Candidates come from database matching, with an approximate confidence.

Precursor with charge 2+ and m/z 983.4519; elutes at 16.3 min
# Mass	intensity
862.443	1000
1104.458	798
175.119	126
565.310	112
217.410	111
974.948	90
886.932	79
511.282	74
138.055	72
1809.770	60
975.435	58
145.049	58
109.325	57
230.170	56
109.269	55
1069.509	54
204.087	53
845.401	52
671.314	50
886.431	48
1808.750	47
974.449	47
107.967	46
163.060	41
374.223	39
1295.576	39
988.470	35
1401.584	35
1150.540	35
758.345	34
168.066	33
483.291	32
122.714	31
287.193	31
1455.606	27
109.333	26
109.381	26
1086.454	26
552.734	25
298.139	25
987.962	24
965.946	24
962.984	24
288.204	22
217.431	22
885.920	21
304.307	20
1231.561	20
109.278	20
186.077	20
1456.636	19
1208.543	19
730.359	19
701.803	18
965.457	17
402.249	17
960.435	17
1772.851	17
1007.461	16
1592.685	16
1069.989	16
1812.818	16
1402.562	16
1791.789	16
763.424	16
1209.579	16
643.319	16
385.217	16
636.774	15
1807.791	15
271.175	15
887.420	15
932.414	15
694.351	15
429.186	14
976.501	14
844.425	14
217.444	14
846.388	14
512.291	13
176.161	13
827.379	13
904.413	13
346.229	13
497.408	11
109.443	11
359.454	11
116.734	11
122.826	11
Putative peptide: [+229.1629]-GSHC[+57.0215]SSSGDPAEYNLR [firm, 99%]
PTMs: a TMT 6/10/11-plex tag on the N-terminus and carbamidomethylation on C4; Formula: C77[13C]4H125N24[15N]O30S; Calculated monoisotopic mass: 1964.8849 Da; Error: +2.2 ppm; Intensity explained: 64%; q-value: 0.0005; Stretches of unproven order: G8-D9, P10-A11
Peaks accounted for: 175.119 y(1); 230.170 whole tag; 271.175 y(2)-NH3; 287.193 b(1); 288.204 y(2); 298.139 internal PAE; 346.229 a(2); 374.223 b(2); 385.217 y(3)-NH3; 402.249 y(3); 483.291 a(3); 511.282 b(3); 552.734 b(9)^2; 565.310 y(4); 636.774 b(11)^2; 643.319 a(4); 671.314 b(4); 694.351 y(5); 758.345 b(5); 827.379 b(6)-H2O; 844.425 y(7)-H2O; 862.443 y(7); 904.413 a(7); 932.414 b(7); 960.435 y(8)-NH3; 974.449 prec-H2O^2; 974.948 prec-NH3^2; 1086.454 b(9)-H2O; 1104.458 b(9); 1208.543 y(11); 1295.576 y(12); 1401.584 b(12); 1455.606 y(13); 1592.685 y(14); 1791.789 b(15)

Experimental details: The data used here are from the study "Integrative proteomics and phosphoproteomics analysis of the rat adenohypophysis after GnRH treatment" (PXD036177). The sample was taken from Rattus norvegicus. Adenohypophysis lysed in 8 M urea, reduced, alkylated, trypsin digested, TMT labelled, high-pH reverse-phase fractionated, IMAC phosphopeptide enrichment; EASY-nLC 1200 nanoLC coupled to Q Exactive HF-X, DDA, MaxQuant. Conditions of this sample: material: adenohypophysis; multiplexed conditions: negative control and GnRH (gonadorelin) treated. The protein sample was treated with trypsin for digestion. Fragmentation was done with HCD.